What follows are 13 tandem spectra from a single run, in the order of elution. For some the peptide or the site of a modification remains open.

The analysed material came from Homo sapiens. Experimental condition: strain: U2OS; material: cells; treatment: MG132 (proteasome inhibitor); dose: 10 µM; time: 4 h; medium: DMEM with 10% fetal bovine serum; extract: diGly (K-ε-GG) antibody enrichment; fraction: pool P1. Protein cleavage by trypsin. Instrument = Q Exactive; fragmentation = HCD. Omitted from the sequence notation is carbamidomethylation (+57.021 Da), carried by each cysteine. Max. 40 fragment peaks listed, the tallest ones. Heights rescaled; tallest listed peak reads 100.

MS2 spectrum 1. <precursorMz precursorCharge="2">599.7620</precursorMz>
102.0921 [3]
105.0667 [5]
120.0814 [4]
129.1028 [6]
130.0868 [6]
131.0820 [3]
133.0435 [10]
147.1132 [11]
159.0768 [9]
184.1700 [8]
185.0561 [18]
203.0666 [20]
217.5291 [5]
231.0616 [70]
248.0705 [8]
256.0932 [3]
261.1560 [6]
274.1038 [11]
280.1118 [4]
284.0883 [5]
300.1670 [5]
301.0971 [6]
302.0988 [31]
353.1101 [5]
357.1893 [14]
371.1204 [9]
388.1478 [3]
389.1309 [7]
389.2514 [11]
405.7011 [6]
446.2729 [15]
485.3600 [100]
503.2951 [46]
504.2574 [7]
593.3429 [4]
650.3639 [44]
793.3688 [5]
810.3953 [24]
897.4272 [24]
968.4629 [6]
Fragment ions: 120.0814 [immonium F], 129.1028 [y1-H2O], 130.0868 [y1-NH3], 131.0820 [int AS-CO], 133.0435 [immonium C(cam)], 147.1132 [y1], 159.0768 [int AS], 203.0666 [a2], 231.0616 [b2], 248.0705 [int SC], 274.1038 [a3], 284.0883 [b3-H2O], 300.1670 [int GK(gg)], 302.0988 [b3], 357.1893 [int GGK(gg)], 371.1204 [b4-H2O], 389.1309 [b4], 389.2514 [y2], 405.7011 [y6++], 446.2729 [y3], 503.2951 [y4], 504.2574 [int FGGK(gg)], 650.3639 [y5], 793.3688 [y6-NH3], 810.3953 [y6], 897.4272 [y7], 968.4629 [y8]
First choice: DDASCFGGK(gg)K
Confidence in the match: 99%

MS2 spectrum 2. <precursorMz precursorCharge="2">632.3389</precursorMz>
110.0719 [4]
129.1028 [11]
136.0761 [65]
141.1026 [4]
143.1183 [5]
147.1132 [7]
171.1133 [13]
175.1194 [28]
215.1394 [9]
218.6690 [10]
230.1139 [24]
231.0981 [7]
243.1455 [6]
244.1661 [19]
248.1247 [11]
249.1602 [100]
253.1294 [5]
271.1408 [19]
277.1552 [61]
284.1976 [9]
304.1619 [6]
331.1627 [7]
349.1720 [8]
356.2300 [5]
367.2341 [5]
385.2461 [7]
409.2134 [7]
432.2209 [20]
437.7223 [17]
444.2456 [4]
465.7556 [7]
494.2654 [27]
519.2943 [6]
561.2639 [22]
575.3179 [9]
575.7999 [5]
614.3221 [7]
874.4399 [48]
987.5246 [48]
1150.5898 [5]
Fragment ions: 136.0761 [immonium Y], 175.1194 [y1], 249.1602 [a2], 277.1552 [b2], 304.1619 [y2], 356.2300 [int LK(gg)], 432.2209 [y3], 437.7223 [y6++], 494.2654 [y7++], 519.2943 [int YLK(gg)], 561.2639 [y4], 575.7999 [y8++], 874.4399 [y6], 987.5246 [y7], 1150.5898 [y8]
First choice: LYLK(gg)AEQER
Confidence in the match: 99%

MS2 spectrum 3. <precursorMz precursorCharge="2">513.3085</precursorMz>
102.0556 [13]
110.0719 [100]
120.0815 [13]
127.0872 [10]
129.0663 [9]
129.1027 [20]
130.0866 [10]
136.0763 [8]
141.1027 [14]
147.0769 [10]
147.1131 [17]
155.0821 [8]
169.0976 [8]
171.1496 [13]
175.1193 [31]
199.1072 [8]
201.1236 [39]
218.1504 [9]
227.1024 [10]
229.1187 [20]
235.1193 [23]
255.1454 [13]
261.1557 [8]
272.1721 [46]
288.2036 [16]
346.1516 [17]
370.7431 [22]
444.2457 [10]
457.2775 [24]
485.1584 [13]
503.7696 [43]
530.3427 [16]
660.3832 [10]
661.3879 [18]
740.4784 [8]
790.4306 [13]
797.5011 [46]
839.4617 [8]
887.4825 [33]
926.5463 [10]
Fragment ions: 102.0556 [immonium E], 175.1193 [y1], 201.1236 [a2], 229.1187 [b2], 288.2036 [y2], 370.7431 [y5++], 530.3427 [y3], 740.4784 [y5], 797.5011 [y6], 926.5463 [y7]
First choice: VEGPLK(gg)IR
Confidence in the match: 99%

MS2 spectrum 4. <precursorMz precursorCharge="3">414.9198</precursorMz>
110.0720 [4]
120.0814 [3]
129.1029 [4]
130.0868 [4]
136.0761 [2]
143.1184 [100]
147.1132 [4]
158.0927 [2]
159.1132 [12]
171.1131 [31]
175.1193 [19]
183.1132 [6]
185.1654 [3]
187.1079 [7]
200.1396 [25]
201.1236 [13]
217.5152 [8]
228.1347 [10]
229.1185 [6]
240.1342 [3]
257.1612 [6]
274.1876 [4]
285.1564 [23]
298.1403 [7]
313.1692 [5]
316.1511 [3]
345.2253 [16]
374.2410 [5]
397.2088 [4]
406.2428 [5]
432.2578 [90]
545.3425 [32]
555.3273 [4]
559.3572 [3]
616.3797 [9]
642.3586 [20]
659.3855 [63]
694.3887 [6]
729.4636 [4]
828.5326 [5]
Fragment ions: 129.1029 [y1-H2O], 130.0868 [y1-NH3], 147.1132 [y1], 201.1236 [a2], 229.1185 [b2], 298.1403 [b3-H2O], 316.1511 [b3], 374.2410 [y3], 397.2088 [b4-H2O], 616.3797 [y4], 729.4636 [y5], 828.5326 [y6]
First choice: VESVVIK(gg)NLK
Confidence in the match: 90%

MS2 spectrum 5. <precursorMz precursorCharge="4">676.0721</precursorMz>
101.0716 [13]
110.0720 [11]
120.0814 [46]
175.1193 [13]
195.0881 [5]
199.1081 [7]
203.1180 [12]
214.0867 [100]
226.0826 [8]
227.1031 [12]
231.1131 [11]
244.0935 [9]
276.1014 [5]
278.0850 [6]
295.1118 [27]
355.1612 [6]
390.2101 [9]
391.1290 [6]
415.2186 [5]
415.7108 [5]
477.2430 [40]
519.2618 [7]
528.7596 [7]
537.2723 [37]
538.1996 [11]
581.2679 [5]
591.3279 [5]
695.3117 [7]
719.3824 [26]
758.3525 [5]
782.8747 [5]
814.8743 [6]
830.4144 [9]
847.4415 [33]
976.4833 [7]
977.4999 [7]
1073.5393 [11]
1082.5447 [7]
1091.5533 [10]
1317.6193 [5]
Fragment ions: 101.0716 [immonium Q], 110.0720 [immonium H], 120.0814 [immonium F], 175.1193 [y1], 195.0881 [int GH], 199.1081 [int PE-CO], 227.1031 [int PE], 231.1131 [b2-CH4SO], 244.0935 [int QD], 276.1014 [int M(ox)Q], 295.1118 [b2], 355.1612 [int PEQ], 390.2101 [y3], 391.1290 [int M(ox)QD], 415.2186 [y6-H2O++], 415.7108 [y6-NH3++], 477.2430 [y4], 528.7596 [y8-NH3++], 537.2723 [y8++], 538.1996 [b4], 591.3279 [int PSLVGH], 719.3824 [y5], 814.8743 [b15++], 830.4144 [y6-NH3], 847.4415 [y6], 976.4833 [y7], 1073.5393 [y8], 1082.5447 [y19++]
First choice: FM(ox)QDPSLVGHTGLDNPEQK(gg)SSQR
Confidence in the match: 90%

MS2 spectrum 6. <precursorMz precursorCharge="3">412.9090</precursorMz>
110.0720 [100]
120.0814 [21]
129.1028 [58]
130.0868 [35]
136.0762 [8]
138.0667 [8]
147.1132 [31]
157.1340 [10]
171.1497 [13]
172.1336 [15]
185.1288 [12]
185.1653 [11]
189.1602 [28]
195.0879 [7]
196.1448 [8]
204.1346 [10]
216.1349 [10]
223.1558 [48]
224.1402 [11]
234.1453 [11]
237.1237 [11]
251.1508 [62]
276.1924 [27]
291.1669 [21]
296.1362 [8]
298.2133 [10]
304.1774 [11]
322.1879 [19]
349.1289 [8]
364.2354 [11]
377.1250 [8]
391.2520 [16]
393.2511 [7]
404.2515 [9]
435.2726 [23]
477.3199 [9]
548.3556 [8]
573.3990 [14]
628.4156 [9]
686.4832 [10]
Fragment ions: 120.0814 [immonium F], 129.1028 [y1-H2O], 130.0868 [y1-NH3], 147.1132 [y1], 393.2511 [y3]
First choice: FK(gg)ALAAQFVK
Confidence in the match: 60%

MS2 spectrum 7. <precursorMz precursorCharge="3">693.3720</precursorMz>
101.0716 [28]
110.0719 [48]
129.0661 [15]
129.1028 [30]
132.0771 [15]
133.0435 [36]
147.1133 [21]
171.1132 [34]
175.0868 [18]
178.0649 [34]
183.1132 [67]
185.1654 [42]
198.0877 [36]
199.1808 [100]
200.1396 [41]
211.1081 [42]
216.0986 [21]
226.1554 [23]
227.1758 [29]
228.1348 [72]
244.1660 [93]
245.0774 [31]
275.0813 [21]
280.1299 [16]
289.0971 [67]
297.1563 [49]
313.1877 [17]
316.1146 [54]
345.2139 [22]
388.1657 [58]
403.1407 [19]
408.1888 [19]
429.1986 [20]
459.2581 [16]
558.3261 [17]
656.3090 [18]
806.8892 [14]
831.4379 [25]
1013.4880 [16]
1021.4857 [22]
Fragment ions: 101.0716 [immonium Q], 199.1808 [a2], 227.1758 [b2], 408.1888 [y2]
First choice: LLDEAIQAVKVQSFQM(ox)K(gg)
Confidence in the match: 40%
Other contenders: LLDEAIQAVK(gg)VQSFQM(ox)K (prob. 20%)

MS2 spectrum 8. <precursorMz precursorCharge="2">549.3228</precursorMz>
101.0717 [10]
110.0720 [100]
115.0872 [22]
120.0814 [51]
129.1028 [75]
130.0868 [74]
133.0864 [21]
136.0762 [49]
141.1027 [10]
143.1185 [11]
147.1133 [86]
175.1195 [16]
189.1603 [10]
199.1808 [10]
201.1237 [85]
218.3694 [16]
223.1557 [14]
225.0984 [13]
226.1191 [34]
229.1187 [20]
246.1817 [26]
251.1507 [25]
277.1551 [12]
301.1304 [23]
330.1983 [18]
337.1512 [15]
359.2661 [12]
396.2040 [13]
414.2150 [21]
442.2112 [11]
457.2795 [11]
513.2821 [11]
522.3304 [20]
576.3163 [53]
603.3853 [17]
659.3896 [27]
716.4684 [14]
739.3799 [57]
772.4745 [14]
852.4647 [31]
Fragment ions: 101.0717 [immonium Q], 110.0720 [immonium H], 129.1028 [y1-H2O], 130.0868 [y1-NH3], 136.0762 [immonium Y], 147.1133 [y1], 223.1557 [int LH-CO], 246.1817 [y2], 251.1507 [int LH], 277.1551 [int YL], 301.1304 [int HY], 330.1983 [y5++], 359.2661 [y3], 414.2150 [int LHY], 513.2821 [int HYLV], 522.3304 [y4], 576.3163 [b5], 659.3896 [y5], 739.3799 [b6], 772.4745 [y6], 852.4647 [b7]
First choice: (pyro)-QTLLHYLVK
Confidence in the match: 99%

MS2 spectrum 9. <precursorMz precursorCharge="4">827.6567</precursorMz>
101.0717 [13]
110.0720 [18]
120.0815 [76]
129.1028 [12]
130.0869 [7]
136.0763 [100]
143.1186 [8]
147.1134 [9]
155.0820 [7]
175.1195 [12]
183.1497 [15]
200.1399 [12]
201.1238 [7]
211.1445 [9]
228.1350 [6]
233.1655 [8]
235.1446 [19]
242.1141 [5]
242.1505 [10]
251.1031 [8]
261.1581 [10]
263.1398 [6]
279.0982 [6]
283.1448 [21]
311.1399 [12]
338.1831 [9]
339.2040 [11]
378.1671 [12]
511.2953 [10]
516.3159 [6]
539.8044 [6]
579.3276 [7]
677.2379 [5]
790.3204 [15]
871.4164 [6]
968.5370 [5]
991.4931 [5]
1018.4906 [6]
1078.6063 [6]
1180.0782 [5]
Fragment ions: 101.0717 [immonium Q], 120.0815 [immonium F], 136.0763 [immonium Y], 175.1195 [y1], 183.1497 [a2], 211.1445 [b2], 233.1655 [int LF-CO], 242.1505 [int QL], 261.1581 [int LF], 283.1448 [int FY-CO], 311.1399 [int FY], 338.1831 [y2], 579.3276 [y4], 871.4164 [b9], 968.5370 [y6], 1018.4906 [b10]
First choice: LPSTGEGTQFYLFENVDNAQQFK(gg)QLYR
Confidence in the match: 90%

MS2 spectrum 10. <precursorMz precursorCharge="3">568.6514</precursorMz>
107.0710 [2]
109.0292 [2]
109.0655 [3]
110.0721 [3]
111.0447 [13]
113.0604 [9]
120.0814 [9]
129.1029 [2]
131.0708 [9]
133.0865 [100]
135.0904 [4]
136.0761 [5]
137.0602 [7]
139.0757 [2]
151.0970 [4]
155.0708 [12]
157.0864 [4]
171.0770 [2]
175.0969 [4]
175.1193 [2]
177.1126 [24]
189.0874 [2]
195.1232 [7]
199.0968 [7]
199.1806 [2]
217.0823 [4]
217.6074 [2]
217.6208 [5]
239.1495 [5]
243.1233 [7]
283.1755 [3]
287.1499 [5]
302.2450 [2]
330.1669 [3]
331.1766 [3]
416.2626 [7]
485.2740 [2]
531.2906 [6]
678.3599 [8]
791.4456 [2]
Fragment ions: 120.0814 [immonium F], 175.1193 [y1], 189.0874 [a2], 217.0823 [b2], 330.1669 [b3], 416.2626 [y4], 531.2906 [y5], 678.3599 [y6], 791.4456 [y7]
First choice: TDLVK(gg)ELLFDAIGR
Confidence in the match: 90%

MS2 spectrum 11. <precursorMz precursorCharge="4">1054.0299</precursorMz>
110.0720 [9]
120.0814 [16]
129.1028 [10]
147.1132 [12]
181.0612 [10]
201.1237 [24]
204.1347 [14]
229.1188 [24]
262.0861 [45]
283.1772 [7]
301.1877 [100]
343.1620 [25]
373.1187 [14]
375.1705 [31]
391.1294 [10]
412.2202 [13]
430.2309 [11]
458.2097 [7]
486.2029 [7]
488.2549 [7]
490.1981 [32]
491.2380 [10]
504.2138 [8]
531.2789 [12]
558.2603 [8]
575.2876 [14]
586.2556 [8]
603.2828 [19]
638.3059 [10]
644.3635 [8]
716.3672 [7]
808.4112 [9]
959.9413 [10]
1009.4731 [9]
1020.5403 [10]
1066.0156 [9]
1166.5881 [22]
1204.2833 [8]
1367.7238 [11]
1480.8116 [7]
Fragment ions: 110.0720 [immonium H], 120.0814 [immonium F], 129.1028 [y1-H2O], 147.1132 [y1], 201.1237 [a2], 204.1347 [y2], 229.1188 [b2], 262.0861 [int NM(ox)], 283.1772 [y3-H2O], 301.1877 [y3], 343.1620 [b3], 373.1187 [int ENM(ox)-H2O], 375.1705 [int NM(ox)I], 391.1294 [int ENM(ox)], 412.2202 [y4-H2O], 430.2309 [y4], 488.2549 [int NM(ox)II], 490.1981 [b4], 491.2380 [int PAQGH], 504.2138 [int ENM(ox)I], 531.2789 [y5], 575.2876 [a5], 586.2556 [b5-NH3], 603.2828 [b5], 638.3059 [int PAQGHF], 644.3635 [y6], 716.3672 [b6], 1020.5403 [y9], 1166.5881 [y34+++], 1204.2833 [y35+++], 1367.7238 [y12], 1480.8116 [y13]
First choice: VENM(ox)IIPAQGHFGISAATGGLADDHDVLSFLTFQLTEPGK
Confidence in the match: 90%

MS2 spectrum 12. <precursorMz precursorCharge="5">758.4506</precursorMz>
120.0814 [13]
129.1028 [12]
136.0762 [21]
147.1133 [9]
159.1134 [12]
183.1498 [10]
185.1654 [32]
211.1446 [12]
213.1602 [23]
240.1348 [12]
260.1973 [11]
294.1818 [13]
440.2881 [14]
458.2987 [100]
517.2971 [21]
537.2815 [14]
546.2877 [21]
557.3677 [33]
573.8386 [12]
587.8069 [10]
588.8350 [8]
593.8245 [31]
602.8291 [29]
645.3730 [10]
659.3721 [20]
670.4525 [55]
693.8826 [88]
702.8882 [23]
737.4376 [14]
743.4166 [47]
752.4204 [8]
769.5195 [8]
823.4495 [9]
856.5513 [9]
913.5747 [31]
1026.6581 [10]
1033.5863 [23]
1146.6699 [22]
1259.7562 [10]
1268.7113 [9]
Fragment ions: 120.0814 [immonium F], 129.1028 [y1-H2O], 136.0762 [immonium Y], 147.1133 [y1], 183.1498 [int PL-CO], 185.1654 [a2], 211.1446 [int PL], 213.1602 [b2], 260.1973 [y2], 440.2881 [y4-H2O], 458.2987 [y4], 537.2815 [b10-H2O++], 546.2877 [b10++], 557.3677 [y5], 593.8245 [b11-H2O++], 602.8291 [b11++], 659.3721 [b12++], 670.4525 [y6], 693.8826 [b13-H2O++], 702.8882 [b13++], 737.4376 [int PLLIYH], 743.4166 [b14-H2O++], 752.4204 [b14++], 769.5195 [y7], 856.5513 [y8], 913.5747 [y9], 1026.6581 [y10], 1268.7113 [b23++]
First choice: IVFAGHEHLSLISVPLLIYHPAQILLGSVLVPTIK
Confidence in the match: 90%

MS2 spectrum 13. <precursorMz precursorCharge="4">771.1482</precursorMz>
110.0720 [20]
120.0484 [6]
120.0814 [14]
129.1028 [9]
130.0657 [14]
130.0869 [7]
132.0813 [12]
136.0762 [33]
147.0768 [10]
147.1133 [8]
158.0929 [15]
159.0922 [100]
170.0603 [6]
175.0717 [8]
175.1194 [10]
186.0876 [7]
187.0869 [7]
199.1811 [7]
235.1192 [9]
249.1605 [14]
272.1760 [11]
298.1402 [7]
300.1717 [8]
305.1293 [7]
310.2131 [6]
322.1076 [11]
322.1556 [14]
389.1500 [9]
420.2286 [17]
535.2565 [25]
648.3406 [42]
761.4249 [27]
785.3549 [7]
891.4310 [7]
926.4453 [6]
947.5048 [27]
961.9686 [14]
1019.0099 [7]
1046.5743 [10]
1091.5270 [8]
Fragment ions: 110.0720 [immonium H], 129.1028 [y1-H2O], 130.0869 [y1-NH3], 136.0762 [immonium Y], 147.0768 [a2], 147.1133 [y1], 159.0922 [immonium W], 175.0717 [b2], 235.1192 [int PH], 272.1760 [int WL-CO], 300.1717 [int WL], 322.1076 [b3], 389.1500 [int IDC], 420.2286 [y3], 535.2565 [y4], 648.3406 [y5], 761.4249 [y6], 926.4453 [b17++], 947.5048 [y7], 961.9686 [b18++], 1046.5743 [y8]
First choice: SSM(ox)YTVGAPHTWPHIVAALVWLIDCIK
Confidence in the match: 90%